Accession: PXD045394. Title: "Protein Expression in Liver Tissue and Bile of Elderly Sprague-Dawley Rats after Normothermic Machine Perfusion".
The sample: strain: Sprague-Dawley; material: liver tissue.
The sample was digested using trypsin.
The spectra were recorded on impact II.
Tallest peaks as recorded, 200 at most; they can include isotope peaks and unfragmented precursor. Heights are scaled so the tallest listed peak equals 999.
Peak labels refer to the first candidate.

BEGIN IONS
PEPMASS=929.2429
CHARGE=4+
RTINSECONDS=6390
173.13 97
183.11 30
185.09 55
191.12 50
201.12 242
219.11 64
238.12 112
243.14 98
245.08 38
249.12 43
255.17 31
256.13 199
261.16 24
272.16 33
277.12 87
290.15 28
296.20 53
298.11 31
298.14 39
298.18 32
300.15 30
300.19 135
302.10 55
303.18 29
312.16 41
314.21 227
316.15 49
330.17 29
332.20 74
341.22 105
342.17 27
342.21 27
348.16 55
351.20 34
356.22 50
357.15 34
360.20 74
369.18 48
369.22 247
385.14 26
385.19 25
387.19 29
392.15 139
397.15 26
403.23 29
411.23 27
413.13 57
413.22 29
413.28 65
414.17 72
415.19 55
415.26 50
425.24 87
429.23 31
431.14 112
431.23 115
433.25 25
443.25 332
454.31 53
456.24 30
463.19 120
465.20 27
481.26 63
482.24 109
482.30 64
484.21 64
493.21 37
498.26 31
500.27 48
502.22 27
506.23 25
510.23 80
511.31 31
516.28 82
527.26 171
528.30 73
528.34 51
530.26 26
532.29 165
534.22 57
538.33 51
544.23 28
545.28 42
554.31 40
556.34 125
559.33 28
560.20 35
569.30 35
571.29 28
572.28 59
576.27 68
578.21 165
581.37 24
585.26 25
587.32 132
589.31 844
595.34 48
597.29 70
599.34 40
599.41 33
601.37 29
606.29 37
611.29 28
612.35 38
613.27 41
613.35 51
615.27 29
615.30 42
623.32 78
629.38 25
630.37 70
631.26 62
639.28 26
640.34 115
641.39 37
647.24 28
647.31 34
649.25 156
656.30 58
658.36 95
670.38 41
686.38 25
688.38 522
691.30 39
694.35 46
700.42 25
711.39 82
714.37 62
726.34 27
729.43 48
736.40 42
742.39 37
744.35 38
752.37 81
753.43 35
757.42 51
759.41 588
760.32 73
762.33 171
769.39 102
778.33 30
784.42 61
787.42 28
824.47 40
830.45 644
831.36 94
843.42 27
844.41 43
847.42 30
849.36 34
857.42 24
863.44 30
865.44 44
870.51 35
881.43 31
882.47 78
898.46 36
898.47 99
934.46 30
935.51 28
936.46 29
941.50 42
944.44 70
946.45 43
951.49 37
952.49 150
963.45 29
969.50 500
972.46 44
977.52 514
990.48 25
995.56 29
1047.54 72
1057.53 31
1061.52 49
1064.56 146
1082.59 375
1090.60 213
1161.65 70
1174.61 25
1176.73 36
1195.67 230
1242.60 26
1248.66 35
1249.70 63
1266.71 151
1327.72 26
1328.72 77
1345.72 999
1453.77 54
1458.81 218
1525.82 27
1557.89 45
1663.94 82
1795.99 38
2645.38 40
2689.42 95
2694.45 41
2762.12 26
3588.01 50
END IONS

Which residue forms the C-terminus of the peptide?
R (arginine).

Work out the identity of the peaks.
303.18 y2, 360.20 y3, 431.23 y4, 532.29 y5, 589.31 y6, 688.38 y7, 759.41 y8, 830.45 y9, 977.52 y10, 1090.60 y11, 1161.65 y12, 1248.66 y13, 1345.72 y14, 1458.81 y15, 1557.89 y16, 201.12 b2, 314.21 b3, 443.25 b4, 556.34 b5, 613.35 b6, 670.38 b7, 784.42 b8, 898.47 b9, 969.50 b10, 1082.59 b11, 1195.67 b12, 1266.71 b13, 571.29 y6-H2O, 572.28 y6-NH3, 742.39 y8-NH3, 1327.72 y14-H2O, 1328.72 y14-NH3, 296.20 b3-H2O, 425.24 b4-H2O, 538.33 b5-H2O, 881.43 b9-NH3, 951.49 b10-H2O, 952.49 b10-NH3, 1249.70 b13-NH3, 173.13 a2, 415.26 a4, 528.34 a5, 191.12 AF-CO internal, 219.11 AF internal, 238.12 PSA-H2O internal, 243.14 LE internal, 245.08 ED internal, 249.12 FE-CO internal, 256.13 PSA internal, 261.16 LF internal, 272.16 SAL internal, 277.12 FE internal, 290.15 FAA internal, 298.14 DLS-H2O internal, 298.18 LPS internal, 300.19 SLV internal, 302.10 DAD internal, 316.15 DLS internal, 332.20 IAF internal, 348.16 AFE internal, 356.22 LLE internal, 357.15 GNNA internal, 369.22 LPSA internal, 387.19 ADLS internal, 392.15 FED internal, 413.28 LSLV internal, 431.14 EDAD internal, 463.19 AFED internal, 516.28 PSALF internal, 587.32 PSALFA internal

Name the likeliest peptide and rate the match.
* SLLELGGNNAIIAFEDADLSLVLPSALFAAVGTAGQR, 99%

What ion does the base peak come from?
The ion y14 accounts for m/z 1345.72: the last 14 residues (PSALFAAVGTAGQR), charge 1+.